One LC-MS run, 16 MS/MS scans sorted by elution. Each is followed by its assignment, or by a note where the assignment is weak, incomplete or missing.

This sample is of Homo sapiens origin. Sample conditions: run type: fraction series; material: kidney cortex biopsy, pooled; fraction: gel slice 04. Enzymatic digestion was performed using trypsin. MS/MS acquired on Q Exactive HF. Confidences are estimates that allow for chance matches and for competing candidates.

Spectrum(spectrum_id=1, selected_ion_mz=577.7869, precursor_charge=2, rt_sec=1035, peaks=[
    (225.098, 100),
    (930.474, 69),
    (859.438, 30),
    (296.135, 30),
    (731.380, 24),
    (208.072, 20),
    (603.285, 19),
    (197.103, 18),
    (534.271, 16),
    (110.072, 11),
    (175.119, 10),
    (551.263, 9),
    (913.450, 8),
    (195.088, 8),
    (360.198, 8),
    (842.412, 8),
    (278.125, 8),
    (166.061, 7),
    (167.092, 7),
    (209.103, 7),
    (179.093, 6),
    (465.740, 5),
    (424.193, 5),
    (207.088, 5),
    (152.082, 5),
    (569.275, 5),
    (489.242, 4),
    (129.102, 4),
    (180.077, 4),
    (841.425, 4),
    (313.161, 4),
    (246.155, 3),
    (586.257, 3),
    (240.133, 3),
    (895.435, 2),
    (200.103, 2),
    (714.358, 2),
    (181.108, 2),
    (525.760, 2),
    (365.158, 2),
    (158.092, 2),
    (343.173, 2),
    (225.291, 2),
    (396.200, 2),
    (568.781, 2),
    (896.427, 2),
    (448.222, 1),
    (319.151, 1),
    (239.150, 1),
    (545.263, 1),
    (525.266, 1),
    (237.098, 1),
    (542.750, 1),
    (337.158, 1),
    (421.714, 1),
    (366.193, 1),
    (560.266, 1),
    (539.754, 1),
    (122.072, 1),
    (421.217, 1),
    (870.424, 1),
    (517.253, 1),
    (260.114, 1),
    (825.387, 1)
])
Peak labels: 175.119: y1; 246.155: y2; 360.198: y3; 489.242: y4; 603.285: y5; 731.380: y6; 366.193: y6 2+; 859.438: y7; 930.474: y8; 465.740: y8 2+; 534.271: y9 2+; 225.098: b2; 296.135: b3; 424.193: b4; 158.092: y1-NH3; 343.173: y3-NH3; 586.257: y5-NH3; 714.358: y6-NH3; 841.425: y7-H2O; 842.412: y7-NH3; 421.217: y7-H2O 2+; 421.714: y7-NH3 2+; 913.450: y8-NH3; 525.266: y9-H2O 2+; 525.760: y9-NH3 2+; 207.088: b2-H2O; 278.125: b3-H2O; 197.103: a2; 396.200: a4; 568.781: p-H2O 2+; 569.275: p-NH3 2+; 181.108: int HA-CO; 200.103: int AQ; 209.103: int HA; 110.072: imm. H
Match: SHAQKNENAR
Probability correct: 99%

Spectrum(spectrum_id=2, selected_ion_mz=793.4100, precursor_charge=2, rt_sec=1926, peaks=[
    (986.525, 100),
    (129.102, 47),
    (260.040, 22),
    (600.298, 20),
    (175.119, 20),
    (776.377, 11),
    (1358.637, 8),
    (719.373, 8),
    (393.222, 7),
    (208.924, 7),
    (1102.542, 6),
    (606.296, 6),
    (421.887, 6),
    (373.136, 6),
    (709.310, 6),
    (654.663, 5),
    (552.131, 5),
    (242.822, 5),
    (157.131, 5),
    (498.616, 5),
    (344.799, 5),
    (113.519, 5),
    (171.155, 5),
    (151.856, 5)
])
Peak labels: 175.119: y1; 606.296: y5; 719.373: y6; 986.525: y9; 1358.637: y12; 600.298: b5; 373.136: int EQD
Match: KVEQDPGLLQESSR
Probability correct: 90%

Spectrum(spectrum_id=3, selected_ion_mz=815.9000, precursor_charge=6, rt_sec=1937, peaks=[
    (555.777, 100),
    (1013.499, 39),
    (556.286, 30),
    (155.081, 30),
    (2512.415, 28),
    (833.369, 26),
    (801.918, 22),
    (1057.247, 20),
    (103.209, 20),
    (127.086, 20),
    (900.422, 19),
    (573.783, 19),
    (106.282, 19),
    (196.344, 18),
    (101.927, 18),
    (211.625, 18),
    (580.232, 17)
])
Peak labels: nothing assigned
Match: not identified

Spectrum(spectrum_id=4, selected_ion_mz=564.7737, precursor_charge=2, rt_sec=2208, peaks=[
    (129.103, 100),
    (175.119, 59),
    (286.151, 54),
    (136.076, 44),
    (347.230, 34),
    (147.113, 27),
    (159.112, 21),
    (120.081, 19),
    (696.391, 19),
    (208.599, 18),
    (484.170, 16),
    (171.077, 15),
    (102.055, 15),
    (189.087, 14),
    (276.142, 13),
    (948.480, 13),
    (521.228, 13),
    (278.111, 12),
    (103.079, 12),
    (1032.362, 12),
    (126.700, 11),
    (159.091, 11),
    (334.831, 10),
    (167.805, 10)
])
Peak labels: nothing assigned
Match: no reliable match

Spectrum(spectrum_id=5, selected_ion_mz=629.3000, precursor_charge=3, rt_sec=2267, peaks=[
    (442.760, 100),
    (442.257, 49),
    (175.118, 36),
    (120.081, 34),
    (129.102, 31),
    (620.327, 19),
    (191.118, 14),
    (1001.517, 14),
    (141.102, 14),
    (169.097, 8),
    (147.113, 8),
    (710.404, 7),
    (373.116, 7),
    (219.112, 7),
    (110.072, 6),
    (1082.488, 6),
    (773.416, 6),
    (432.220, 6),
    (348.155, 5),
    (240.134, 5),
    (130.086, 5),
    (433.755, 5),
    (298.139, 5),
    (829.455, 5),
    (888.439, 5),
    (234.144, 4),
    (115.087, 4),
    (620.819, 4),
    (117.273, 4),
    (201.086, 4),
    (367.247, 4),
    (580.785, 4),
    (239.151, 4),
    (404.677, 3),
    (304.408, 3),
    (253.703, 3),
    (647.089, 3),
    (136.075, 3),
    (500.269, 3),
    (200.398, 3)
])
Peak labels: nothing assigned
Match: unknown

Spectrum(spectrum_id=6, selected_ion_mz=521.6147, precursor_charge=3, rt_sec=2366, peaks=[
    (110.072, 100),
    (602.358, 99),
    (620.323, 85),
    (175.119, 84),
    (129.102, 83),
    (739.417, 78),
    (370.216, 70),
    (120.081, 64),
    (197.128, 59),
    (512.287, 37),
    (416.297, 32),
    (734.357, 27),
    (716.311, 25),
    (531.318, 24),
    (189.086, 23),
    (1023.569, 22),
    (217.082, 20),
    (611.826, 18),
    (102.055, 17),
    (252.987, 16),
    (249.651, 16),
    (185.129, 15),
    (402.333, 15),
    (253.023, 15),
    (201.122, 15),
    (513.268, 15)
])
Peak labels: 175.119: y1; 416.297: y3; 531.318: y4; 602.358: y5; 739.417: y6; 370.216: y6 2+; 1023.569: y9; 512.287: y9 2+; 620.323: y11 2+; 197.128: a2; 189.086: int SE-CO; 217.082: int SE; 102.055: imm. E; 110.072: imm. H
Match: [-17.0265]-QLVSEGNIHADKIR
Probability correct: 99%

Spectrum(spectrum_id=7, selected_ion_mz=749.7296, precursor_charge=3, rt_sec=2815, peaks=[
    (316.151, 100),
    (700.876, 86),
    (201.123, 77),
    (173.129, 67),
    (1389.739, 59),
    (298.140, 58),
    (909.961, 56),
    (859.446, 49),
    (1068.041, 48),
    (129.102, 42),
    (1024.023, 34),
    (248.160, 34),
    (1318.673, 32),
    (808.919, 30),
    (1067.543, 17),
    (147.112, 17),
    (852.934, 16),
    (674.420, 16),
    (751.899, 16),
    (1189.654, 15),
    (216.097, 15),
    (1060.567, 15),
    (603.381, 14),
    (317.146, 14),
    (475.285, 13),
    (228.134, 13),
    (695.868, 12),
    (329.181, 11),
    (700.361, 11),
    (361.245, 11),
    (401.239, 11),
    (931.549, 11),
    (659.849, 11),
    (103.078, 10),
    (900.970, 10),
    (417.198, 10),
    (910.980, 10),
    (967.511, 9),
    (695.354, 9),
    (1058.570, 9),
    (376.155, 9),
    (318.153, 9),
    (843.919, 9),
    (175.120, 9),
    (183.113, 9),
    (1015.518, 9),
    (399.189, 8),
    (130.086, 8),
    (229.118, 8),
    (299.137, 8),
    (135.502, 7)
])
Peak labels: 147.112: y1; 248.160: y2; 361.245: y3; 475.285: y4; 603.381: y5; 674.420: y6; 931.549: y8; 1189.654: y10; 1318.673: y11; 659.849: y11 2+; 1389.739: y12; 695.354: y12 2+; 751.899: y13 2+; 808.919: y14 2+; 859.446: y15 2+; 909.961: y16 2+; 1024.023: y18 2+; 1067.543: y19 2+; 201.123: b2; 316.151: b3; 129.102: y1-H2O; 130.086: y1-NH3; 900.970: y16-H2O 2+; 1015.518: y18-NH3 2+; 183.113: b2-H2O; 298.140: b3-H2O; 173.129: a2; 216.097: int TN; 228.134: int NL; 229.118: int DL; 317.146: int TTN; 329.181: int TNL; 417.198: int SDLT
Match: ISDLTTNLAEEEEKAKNLTK
Probability correct: 99%

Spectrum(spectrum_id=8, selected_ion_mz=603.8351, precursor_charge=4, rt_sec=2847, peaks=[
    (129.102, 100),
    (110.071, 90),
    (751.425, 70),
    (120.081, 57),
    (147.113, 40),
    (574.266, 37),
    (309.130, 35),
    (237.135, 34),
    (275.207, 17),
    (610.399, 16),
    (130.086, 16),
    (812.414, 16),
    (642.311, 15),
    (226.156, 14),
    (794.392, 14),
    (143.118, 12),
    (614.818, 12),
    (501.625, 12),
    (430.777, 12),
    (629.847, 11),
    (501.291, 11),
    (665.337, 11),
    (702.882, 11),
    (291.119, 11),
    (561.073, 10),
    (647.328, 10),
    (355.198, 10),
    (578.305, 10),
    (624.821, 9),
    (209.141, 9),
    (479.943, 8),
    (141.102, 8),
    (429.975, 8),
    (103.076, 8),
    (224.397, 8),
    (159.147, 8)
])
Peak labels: 147.113: y1; 275.207: y2; 610.399: y5; 430.777: y7 2+; 751.425: y13 2+; 501.291: y13 3+; 309.130: b3; 578.305: b6; 665.337: b7; 812.414: b8; 129.102: y1-H2O; 130.086: y1-NH3; 629.847: y11-H2O 2+; 291.119: b3-H2O; 647.328: b7-H2O; 794.392: b8-H2O; 624.821: b12-NH3 2+; 209.141: int HV-CO; 226.156: int PK; 237.135: int HV; 355.198: int PKE; 642.311: int PKETGE; 110.071: imm. H; 120.081: imm. F; 501.625: y13 3+ 13C
Match: NGHVGISFVPKETGEHLVHVKK
Probability correct: 90%

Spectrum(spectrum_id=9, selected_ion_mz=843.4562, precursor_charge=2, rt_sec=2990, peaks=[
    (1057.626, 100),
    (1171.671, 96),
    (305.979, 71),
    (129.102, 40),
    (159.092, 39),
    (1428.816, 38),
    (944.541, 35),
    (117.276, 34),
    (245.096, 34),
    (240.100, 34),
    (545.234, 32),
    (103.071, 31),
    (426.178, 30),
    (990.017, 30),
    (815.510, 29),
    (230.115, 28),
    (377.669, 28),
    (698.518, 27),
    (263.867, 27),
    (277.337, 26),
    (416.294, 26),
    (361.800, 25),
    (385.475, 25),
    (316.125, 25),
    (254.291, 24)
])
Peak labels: 416.294: y3; 815.510: y7; 944.541: y8; 1057.626: y9; 1171.671: y10; 129.102: y1-H2O; 240.100: b2-H2O; 426.178: b3-H2O; 230.115: a2; 159.092: imm. W
Match: EQWANLEQLSAIRK
Probability correct: 90%

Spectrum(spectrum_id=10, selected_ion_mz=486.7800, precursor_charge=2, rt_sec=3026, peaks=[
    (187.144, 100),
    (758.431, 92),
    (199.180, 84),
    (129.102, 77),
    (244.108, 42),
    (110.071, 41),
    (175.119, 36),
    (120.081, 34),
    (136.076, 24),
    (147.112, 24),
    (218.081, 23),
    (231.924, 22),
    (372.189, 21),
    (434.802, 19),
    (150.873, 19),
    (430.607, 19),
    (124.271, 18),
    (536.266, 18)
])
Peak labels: nothing assigned
Match: unknown

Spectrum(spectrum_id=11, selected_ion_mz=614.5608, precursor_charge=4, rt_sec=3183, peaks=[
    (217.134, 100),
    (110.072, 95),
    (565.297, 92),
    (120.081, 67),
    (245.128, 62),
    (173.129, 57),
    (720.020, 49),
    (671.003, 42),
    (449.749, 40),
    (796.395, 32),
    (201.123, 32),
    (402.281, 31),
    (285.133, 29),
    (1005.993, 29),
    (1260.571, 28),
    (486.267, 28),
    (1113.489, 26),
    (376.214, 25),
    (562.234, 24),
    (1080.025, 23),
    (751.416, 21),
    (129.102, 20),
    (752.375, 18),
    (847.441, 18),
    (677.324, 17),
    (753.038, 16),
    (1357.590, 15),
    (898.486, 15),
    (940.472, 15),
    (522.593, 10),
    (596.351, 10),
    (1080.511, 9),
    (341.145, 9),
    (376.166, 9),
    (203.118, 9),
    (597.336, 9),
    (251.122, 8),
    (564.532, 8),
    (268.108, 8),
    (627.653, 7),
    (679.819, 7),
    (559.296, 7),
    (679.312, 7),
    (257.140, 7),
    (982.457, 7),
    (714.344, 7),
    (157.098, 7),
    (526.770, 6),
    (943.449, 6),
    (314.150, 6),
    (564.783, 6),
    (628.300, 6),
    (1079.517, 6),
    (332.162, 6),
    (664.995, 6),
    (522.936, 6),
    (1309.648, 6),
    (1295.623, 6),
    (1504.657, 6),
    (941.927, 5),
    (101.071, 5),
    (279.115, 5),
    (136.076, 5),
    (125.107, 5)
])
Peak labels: 402.281: y3; 751.416: y6; 376.214: y6 2+; 898.486: y7; 449.749: y7 2+; 1309.648: y11; 847.441: y14 2+; 565.297: y14 3+; 940.472: y16 2+; 1005.993: y17 2+; 671.003: y17 3+; 1079.517: y18 2+; 720.020: y18 3+; 752.375: y19 3+; 564.532: y19 4+; 201.123: b2; 129.102: y1-H2O; 596.351: y5-H2O; 597.336: y5-NH3; 564.783: b10-H2O 2+; 173.129: a2; 217.134: int PF-CO; 245.128: int PF; 251.122: int FM-CO; 257.140: int FH-CO; 279.115: int FM; 285.133: int FH; 314.150: int SPF-H2O; 332.162: int SPF; 341.145: int PQD; 376.166: int PFM; 562.234: int PFMAD; 101.071: imm. Q; 110.072: imm. H; 120.081: imm. F
Match: LSPFMADIRDAPQDFHPDRVK
Probability correct: 90%

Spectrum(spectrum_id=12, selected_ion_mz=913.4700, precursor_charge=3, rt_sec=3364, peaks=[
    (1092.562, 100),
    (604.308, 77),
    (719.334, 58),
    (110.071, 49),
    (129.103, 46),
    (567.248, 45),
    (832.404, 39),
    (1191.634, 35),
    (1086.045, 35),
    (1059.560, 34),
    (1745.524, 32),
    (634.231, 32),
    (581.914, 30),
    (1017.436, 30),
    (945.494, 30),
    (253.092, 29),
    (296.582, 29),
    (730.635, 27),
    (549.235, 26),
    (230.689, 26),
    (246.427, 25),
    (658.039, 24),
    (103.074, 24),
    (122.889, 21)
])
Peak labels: nothing assigned
Match: no peptide assigned

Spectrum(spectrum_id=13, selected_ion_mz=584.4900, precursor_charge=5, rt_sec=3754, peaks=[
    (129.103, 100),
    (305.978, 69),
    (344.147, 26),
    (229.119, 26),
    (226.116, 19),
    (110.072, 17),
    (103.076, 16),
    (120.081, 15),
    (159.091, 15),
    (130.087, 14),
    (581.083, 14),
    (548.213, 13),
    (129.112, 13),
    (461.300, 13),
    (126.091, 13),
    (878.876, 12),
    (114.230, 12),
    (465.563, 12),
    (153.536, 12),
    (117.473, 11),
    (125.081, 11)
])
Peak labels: nothing assigned
Match: unidentified

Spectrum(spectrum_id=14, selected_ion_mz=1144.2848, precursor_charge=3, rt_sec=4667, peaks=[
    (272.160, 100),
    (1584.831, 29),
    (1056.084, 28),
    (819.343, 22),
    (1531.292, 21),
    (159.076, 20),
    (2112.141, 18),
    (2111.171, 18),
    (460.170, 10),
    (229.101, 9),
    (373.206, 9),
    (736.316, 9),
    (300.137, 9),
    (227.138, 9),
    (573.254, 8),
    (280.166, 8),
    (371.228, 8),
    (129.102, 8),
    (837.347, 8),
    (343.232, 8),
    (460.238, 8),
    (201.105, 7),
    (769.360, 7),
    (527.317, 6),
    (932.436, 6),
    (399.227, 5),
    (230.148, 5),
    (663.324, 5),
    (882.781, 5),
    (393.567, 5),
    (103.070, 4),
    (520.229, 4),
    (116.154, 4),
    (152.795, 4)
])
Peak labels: 373.206: y3; 460.238: y4; 2111.171: y20; 1056.084: y20 2+; 159.076: b2; 272.160: b3; 371.228: b4; 129.102: y1-H2O; 343.232: a4; 201.105: int PM-CO; 229.101: int PM; 230.148: int TK; 300.137: int PMA; 460.170: int PMAC[+57.0215]; 527.317: int PTVTK; 573.254: int PMAC[+57.0215]L; 736.316: int PMAC[+57.0215]LY
Match: TGLVPMAC[+57.0215]LYTIPTVTKPSAQLLSLLAMSPEK
Probability correct: 60%

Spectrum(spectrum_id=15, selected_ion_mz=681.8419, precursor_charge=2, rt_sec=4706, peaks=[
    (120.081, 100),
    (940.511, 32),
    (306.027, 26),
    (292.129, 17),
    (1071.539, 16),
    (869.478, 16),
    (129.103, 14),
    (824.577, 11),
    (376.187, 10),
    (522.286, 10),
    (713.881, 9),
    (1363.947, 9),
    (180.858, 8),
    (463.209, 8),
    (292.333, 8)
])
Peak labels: 522.286: y4; 869.478: y7; 940.511: y8; 1071.539: y9; 292.129: b3; 129.103: y1-H2O; 376.187: int FLD; 120.081: imm. F
Match: SGFMASFLDFLK
Probability correct: 90%

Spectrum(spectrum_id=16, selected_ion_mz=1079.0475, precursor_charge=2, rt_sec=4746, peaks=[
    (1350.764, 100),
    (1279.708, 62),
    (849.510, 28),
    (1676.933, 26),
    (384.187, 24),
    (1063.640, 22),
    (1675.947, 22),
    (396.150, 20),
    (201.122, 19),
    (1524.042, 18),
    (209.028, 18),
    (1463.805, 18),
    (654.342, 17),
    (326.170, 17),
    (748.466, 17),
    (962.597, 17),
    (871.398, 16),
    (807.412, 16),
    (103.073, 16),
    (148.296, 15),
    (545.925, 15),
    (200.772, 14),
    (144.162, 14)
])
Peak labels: nothing assigned
Match: unknown